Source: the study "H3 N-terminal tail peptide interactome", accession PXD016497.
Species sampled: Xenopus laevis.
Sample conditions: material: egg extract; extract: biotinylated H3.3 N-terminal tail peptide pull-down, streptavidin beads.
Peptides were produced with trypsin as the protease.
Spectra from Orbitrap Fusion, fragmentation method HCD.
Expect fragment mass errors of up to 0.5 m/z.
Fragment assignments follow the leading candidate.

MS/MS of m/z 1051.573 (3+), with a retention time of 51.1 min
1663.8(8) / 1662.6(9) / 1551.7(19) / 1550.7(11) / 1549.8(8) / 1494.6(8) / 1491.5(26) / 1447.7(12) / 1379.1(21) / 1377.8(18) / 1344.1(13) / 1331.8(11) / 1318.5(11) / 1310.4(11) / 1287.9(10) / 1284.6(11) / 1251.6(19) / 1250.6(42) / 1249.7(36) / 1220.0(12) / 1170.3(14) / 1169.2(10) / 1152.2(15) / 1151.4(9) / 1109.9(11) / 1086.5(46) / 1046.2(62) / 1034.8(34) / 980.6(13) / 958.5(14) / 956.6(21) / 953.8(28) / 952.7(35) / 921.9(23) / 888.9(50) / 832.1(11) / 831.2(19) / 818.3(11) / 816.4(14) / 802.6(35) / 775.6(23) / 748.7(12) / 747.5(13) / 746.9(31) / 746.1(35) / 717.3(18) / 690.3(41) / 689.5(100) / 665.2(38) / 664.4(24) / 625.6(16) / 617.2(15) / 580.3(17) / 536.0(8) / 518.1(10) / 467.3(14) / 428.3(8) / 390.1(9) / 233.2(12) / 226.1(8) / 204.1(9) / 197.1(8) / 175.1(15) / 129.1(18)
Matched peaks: 175.1 [y1 +R]; 467.3 [y3 +YE]; 580.3 [y4 +L]; 717.3 [y5 +H]; 816.4 [y6 +V]; 1086.5 [y9 +GNV]; 1549.8 [y13]; 775.6 [y13++]; 1318.5 [y22++]; 921.9 [y23+++ +K]; 390.1 [b3 +FIE]; 518.1 [b4 +K]; 746.1 [b12++]; 802.6 [b13++ +L]; 831.2 [b14++ +G]; 1169.2 [b20++]; 1344.1 [b23++ +VHL]; 233.2 [a2]; 625.6 [b10++ or y10++]; 689.5 [b11++ or y11++]; 888.9 [y15++ or b15++]; 952.7 [y16++ or b16++]; 1249.7 [y10 or b10]; 1377.8 [y11 or b11]
Hits:
1) FIEKPRHIEVQILGDKYGNVVHLYER, 99%
PTMs: none
Molecular formula: C145H226N40O39
Calculated monoisotopic mass: 3151.6931 Da
Intensity explained: 45%
Bonds covered: 11 of 25
Precursor neutral mass: 3151.697 Da